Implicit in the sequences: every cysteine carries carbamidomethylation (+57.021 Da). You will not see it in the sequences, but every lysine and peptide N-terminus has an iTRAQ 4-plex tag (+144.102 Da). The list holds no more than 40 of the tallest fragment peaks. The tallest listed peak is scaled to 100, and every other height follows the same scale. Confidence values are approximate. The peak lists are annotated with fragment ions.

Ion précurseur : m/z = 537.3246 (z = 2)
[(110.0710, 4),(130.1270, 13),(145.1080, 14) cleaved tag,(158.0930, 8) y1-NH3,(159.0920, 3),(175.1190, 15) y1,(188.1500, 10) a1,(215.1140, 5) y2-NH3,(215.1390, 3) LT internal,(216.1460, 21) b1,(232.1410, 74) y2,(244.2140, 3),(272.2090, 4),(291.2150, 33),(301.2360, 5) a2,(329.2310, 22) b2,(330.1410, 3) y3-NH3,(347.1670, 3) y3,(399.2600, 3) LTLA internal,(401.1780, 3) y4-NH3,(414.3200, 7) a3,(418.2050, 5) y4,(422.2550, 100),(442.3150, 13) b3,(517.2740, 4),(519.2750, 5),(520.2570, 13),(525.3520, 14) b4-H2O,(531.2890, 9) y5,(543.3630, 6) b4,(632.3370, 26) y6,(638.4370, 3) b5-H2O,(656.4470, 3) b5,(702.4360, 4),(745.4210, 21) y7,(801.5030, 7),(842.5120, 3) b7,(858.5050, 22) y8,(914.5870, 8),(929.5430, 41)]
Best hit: ALLTLADGR
How sure: very strong
Close rivals: none found
Mods: only the fixed ones; Molecular formula: C44[13C]3H84N13[15N]O14; Monoisotopic mass: 1072.6362 Da; Error: -1.5 ppm; Bonds covered: 8 of 8; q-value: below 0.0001; Precursor neutral mass: 1072.635 Da

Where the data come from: The sample comes from Mus musculus. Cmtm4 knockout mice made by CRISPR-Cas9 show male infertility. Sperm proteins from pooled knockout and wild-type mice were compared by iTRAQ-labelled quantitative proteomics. Experimental condition: material: sperm; itraq mix: Cmtm4 knockout and wild type. Proteins were subjected to digestion with trypsin. The data come from Q Exactive.